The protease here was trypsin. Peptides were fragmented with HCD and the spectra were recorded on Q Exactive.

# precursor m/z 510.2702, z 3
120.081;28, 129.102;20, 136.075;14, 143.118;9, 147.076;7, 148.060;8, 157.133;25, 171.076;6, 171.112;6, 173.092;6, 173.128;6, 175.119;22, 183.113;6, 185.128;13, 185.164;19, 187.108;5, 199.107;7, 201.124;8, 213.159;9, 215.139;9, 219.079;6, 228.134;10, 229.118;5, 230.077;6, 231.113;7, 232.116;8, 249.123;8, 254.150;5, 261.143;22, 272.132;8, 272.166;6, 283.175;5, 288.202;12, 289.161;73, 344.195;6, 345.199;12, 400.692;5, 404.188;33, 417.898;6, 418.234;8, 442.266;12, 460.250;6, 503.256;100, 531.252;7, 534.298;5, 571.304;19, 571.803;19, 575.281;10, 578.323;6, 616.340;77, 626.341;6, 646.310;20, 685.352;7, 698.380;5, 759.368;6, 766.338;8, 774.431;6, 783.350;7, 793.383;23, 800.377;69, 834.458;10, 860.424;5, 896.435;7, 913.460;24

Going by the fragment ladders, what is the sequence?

Precursor at m/z 510.2702 and 3+, hence neutral mass 1527.789 Da.

The y ions, taken from the C-terminus, build up from water plus a proton (19.018):
y1 175.119: +156.101 = R
y2 289.161: +114.042 = N
y3 404.188: +115.027 = D
y4 503.256: +99.068 = V
y5 616.340: +113.084 = L/I
What is left from the last y ion to MH+: 912.46 = an unresolved gap

b series read N-terminus first; origin at a proton (1.007):
b? 442.266: +441.259 = an unresolved gap
b? 571.304: +129.038 = E
b? 685.352: +114.048 = N
b? 800.377: +115.025 = D
b? 913.460: +113.083 = L/I

Together the steps give [gap 441.259]ENDLLVDNR, with each open stretch written as its mass. Any L could be I.

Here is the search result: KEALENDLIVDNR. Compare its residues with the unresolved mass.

KEAL accounts for the 441.259 gap (calc. 441.259).
Calculated mass 1527.789 Da; observed 1527.789 Da.

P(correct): 99%
Labelled peaks: 157.133 internal-AL-CO, 175.119 y1, 185.128 internal-AL, 185.164 internal-IV-CO, 201.124 internal-DL-CO, 213.159 internal-IV, 229.118 internal-DL, 230.077 internal-ND, 272.132 y2-NH3, 289.161 y2, 400.692 b7 2+, 404.188 y3, 442.266 b4, 503.256 y4, 571.304 b5, 616.340 y5, 685.352 b6, 783.350 b7-NH3, 800.377 b7, 896.435 b8-NH3, 913.460 b8